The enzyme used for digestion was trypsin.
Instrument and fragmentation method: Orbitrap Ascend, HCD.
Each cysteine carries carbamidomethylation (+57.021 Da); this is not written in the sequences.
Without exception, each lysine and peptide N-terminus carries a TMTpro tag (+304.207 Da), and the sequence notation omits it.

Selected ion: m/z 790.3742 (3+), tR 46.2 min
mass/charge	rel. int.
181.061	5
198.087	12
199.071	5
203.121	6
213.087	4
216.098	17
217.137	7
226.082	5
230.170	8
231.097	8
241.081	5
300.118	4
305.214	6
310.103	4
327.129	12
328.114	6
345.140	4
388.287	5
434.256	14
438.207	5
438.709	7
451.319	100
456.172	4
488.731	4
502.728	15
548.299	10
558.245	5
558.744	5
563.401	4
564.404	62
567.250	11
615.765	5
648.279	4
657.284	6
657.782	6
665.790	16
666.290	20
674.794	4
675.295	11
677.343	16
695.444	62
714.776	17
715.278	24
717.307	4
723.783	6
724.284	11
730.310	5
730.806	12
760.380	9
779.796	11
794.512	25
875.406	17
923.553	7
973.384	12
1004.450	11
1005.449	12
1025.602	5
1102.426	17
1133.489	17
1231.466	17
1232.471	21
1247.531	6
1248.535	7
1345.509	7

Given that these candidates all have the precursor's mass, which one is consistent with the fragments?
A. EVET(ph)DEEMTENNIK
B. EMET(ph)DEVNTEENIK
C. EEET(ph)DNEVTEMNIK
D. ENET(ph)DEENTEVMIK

D. Matched b and y ion counts: 3 for A, 3 for B, 5 for C and 12 for D.

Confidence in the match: confident, 99%
Ions assigned:
m/z 451.319: y1
m/z 564.404: y2
m/z 695.444: y3
m/z 794.512: y4
m/z 923.553: y5
m/z 434.256: b1
m/z 548.299: b2
m/z 677.343: b3
m/z 973.384: b5
m/z 1102.426: b6
m/z 1231.466: b7
m/z 1345.509: b8
m/z 760.380: b4-H3PO4
m/z 875.406: b5-H3PO4
m/z 1004.450: b6-H3PO4
m/z 1133.489: b7-H3PO4
m/z 1247.531: b8-H3PO4
m/z 198.087: internal NT-H2O
m/z 213.087: internal TE-H2O
m/z 216.098: internal NT
m/z 231.097: internal TE
m/z 327.129: internal ENT-H2O
m/z 345.140: internal ENT
m/z 305.214: cleaved tag
m/z 1005.449: b6-H3PO4 iso1
m/z 1232.471: b7 iso1
m/z 1248.535: b8-H3PO4 iso1